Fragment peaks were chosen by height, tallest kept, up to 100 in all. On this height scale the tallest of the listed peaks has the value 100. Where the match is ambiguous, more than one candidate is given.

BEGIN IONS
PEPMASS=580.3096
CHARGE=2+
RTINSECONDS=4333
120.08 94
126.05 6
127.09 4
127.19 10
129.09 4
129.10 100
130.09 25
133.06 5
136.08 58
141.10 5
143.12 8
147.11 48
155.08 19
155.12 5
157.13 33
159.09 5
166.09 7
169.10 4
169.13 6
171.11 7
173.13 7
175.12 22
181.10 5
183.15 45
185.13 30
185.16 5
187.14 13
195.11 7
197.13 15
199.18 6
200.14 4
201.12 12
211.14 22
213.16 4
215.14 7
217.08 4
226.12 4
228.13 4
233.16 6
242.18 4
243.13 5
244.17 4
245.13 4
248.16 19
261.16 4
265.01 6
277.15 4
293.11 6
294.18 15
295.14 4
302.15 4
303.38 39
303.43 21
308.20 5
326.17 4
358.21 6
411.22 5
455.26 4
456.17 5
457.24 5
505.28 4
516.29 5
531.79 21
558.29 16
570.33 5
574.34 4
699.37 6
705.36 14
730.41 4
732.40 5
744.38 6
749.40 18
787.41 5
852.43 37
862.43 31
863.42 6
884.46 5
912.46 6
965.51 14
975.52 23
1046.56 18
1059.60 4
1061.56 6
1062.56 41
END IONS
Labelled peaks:
120.08  imm F
129.10  y1-H2O
130.09  y1-NH3
136.08  imm Y
147.11  y1
195.11  b2
248.16  y2
308.20  b3
358.21  int. PLF
411.22  y3
455.26  b4
505.28  int. PLFF
531.79  y8++
558.29  y4
705.36  y5
749.40  b6
852.43  y6
884.46  a7
912.46  b7
965.51  y7
1062.56  y8
Assignment: PPLFFFYTK
Reliability: 99%
Modifications: none | Matched intensity: 47% | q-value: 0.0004

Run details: The proteins had been digested by trypsin. Fragmentation was carried out by HCD.